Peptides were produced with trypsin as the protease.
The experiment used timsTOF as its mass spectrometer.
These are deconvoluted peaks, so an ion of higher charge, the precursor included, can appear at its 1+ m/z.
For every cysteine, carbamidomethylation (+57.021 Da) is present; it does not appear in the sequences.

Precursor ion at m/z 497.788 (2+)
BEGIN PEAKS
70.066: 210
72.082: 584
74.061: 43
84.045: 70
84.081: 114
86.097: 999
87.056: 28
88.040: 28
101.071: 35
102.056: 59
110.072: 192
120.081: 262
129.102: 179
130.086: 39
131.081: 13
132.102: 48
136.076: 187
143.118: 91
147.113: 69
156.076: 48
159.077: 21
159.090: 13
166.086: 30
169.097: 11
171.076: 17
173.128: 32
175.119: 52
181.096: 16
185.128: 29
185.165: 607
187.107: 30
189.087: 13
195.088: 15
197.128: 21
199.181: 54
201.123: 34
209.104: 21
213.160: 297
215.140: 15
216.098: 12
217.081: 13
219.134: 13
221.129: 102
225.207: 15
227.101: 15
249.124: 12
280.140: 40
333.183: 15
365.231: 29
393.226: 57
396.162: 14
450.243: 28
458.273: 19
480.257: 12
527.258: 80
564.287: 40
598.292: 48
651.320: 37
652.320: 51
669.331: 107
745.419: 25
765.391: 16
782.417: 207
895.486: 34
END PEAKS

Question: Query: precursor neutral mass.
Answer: 993.561 Da, i.e. (m/z − 1.00728) × 2.

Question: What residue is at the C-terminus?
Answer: Leucine or isoleucine, symbol L/I.

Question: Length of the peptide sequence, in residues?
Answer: It contains 10 residues.

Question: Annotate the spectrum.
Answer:
mz,ion
86.097,imm L/I
185.165,a2
72.082,imm V
213.160,b2
782.417,y8
110.072,imm H
669.331,y7
527.258,y5
393.226,int IAAH
598.292,y6
132.102,y1
280.140,int AAH
651.320,y7-H2O
201.123,y2-H2O
185.128,int IA
87.056,imm N
209.104,int AH
765.391,y8-NH3
195.088,int HG
396.162,int HGNS
219.134,y2

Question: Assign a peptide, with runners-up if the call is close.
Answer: VLIAAHGNSL
How sure: secure, 99%
Close rivals: none

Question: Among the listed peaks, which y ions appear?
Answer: y1, y2, y5, y6, y7 and y8.

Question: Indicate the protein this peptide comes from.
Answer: Phosphoglycerate mutase 2 (Pgam2, O70250), residues 181 to 190; number of other genes with the same peptide: 1.

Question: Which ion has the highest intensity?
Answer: At m/z 86.097: imm L/I, corresponding to the immonium ion of leucine or isoleucine.

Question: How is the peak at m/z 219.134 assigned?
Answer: Peak m/z 219.134 -> y2: the last 2 residues (SL), charge 1+.